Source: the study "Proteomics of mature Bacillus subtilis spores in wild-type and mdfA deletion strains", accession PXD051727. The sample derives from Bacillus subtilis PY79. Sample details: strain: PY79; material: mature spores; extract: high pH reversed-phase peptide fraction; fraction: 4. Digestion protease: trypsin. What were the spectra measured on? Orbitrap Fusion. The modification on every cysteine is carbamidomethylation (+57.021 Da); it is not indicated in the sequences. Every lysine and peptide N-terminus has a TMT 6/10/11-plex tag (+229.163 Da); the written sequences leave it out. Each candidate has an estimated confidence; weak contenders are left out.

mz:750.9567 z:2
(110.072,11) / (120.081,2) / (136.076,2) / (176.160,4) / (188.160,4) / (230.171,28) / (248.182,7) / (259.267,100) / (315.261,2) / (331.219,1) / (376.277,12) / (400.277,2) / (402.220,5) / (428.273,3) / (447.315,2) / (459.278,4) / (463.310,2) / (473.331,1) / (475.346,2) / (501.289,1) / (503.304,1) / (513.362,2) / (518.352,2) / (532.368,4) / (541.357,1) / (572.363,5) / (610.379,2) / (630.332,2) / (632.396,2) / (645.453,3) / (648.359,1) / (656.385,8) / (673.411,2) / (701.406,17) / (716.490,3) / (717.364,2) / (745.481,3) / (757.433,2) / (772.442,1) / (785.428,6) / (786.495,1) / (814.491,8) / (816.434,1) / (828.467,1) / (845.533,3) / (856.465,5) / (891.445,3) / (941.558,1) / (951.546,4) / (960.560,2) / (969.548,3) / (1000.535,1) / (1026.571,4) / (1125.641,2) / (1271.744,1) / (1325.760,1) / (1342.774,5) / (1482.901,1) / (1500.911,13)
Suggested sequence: PTIDEALGVK
Conf.: high, 99%
PTMs: only the fixed ones | Calculated mass: 1499.8965 Da | Matched intensity: 35% | Backbone bonds with an ion: 8 of 9 | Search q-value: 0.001 | Taxon: Bacillus subtilis | Neutral mass: 1499.899 Da | Residues the ladder does not order: P1-T2
Fragment assignments:
cleaved tag: 230.171
precursor: 1500.911
y1: 376.277
b4: 656.385
b5: 785.428
b6: 856.465
y3: 532.368
b8: 1026.571
b7-H2O: 951.546
b2: 428.273
b7: 969.548
y6: 845.533
y4: 645.453
y5: 716.490
y7: 960.560
y2: 475.346
a2: 400.277
a3: 513.362
b9: 1125.641
a5: 757.433
a7: 941.558
b3: 541.357
a6: 828.467